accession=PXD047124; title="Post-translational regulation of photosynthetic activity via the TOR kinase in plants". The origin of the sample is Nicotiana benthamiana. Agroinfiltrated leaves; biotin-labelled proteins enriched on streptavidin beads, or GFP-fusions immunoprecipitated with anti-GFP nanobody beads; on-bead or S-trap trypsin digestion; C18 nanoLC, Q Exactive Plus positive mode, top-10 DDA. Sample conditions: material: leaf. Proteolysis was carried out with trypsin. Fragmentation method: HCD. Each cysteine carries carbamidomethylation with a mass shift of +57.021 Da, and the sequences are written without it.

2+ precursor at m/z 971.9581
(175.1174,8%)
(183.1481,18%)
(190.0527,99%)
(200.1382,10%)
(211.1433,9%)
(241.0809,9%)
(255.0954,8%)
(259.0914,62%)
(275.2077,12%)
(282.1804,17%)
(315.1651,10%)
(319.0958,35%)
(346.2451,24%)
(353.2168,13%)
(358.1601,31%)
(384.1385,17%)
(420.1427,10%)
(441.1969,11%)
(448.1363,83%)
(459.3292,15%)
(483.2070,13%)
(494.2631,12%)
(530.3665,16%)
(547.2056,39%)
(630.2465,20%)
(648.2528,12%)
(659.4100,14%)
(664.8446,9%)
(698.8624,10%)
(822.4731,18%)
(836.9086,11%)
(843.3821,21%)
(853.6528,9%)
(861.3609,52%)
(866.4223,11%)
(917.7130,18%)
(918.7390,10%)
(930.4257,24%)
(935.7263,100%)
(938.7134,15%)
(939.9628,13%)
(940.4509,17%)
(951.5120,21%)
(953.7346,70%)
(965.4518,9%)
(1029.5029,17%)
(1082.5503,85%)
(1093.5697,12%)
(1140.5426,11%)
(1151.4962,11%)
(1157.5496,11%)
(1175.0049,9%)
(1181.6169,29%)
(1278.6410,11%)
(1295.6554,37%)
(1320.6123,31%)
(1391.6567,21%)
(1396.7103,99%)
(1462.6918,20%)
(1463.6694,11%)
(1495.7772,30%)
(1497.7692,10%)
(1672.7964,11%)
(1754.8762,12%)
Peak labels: b1 at 190.05, int AK at 200.14, int EE-H2O at 241.08, b2-CH4SO at 255.10, int EE at 259.09, y2 at 275.21, int VTN at 315.17, b2 at 319.10, y3 at 346.25, int EEV at 358.16, b3-CH4SO at 384.14, a3 at 420.14, b3 at 448.14, y4 at 459.33, b4-CH4SO at 483.21, y5 at 530.37, b4 at 547.21, b5-H2O at 630.25, b5 at 648.25, y6 at 659.41, y12++ at 698.86, y7 at 822.47, b7 at 861.36, precursor-CH4SO++ at 939.96, y8 at 951.51, y9 at 1082.55, y10 at 1181.62, y11-NH3 at 1278.64, y11 at 1295.66, y12 at 1396.71, y13 at 1495.78
Suggested sequence: [Acetyl]-M[Oxidation]EEVTNVMEYEAIAKK
Certainty: 99%
Alternatives: none close
Precursor error: -2.4 ppm
Matched intensity: 61%
Measured neutral mass: 1941.902 Da
Stretches of unproven order: none